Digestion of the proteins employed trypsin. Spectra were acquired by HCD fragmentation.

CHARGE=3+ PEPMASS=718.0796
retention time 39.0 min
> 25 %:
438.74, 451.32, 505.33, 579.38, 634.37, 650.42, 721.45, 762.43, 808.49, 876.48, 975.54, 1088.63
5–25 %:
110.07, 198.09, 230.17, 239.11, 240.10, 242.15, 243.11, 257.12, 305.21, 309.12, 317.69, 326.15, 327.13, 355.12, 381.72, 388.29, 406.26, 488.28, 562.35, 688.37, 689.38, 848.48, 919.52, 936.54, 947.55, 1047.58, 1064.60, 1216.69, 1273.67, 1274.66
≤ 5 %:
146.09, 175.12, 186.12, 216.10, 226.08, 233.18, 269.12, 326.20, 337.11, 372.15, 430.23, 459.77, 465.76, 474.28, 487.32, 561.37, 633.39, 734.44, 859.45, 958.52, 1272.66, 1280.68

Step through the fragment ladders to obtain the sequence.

Precursor m/z = 718.0796, charge = 3+, neutral mass = 2151.217 Da.

y series, read from the C-terminus, starting from water plus a proton (19.018):
y1 451.32: +432.30 = K(+304.21)
y2 579.38: +128.06 = Q
y3 650.42: +71.04 = A
y4 721.45: +71.03 = A
y5 808.49: +87.04 = S
y6 936.54: +128.05 = Q
y7 1064.60: +128.06 = Q
Interval from the last y ion to the full peptide (MH+): 1087.62 = a gap, left open

The b series is read from the N-terminus and starts from a proton (1.007):
b1 406.26: +405.25 = T with the terminal +304.21
b2 505.33: +99.07 = V
b3 634.37: +129.04 = E
b4 762.43: +128.06 = Q
b5 876.48: +114.05 = N
b6 975.54: +99.06 = V
b7 1088.63: +113.09 = L/I
b8 1216.69: +128.06 = Q

The match is the peptide [TMTpro]-TVEQNVLQQSAAQK[TMTpro]. Its calculated mass is 2151.214 Da. The steps do not tell L from I, so the letters chosen there are not shown by the ladders.

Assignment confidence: 0.99
Assigned peaks: b5 = 876.48, b6 = 975.54, b3 = 634.37, y1 = 451.32, b4 = 762.43, y3 = 650.42, b2 = 505.33, y2 = 579.38, y5 = 808.49, b7 = 1088.63, y4 = 721.45, y2-NH3 = 562.35, b1 = 406.26, int LQ = 242.15, a6 = 947.55, y6 = 936.54, int QN = 243.11, tag ion = 305.21, int QQ = 257.12, a5 = 848.48, b8 = 1216.69, y6-NH3 = 919.52, y7 = 1064.60, y7-NH3 = 1047.58, int QS-H2O = 198.09, y3-NH3 = 633.39, y2-H2O = 561.37, int EQN = 372.15, int QS = 216.10, b5-NH3 = 859.45, a4 = 734.44, b6-NH3 = 958.52, b2-H2O = 487.32, y6-H2O++ = 459.77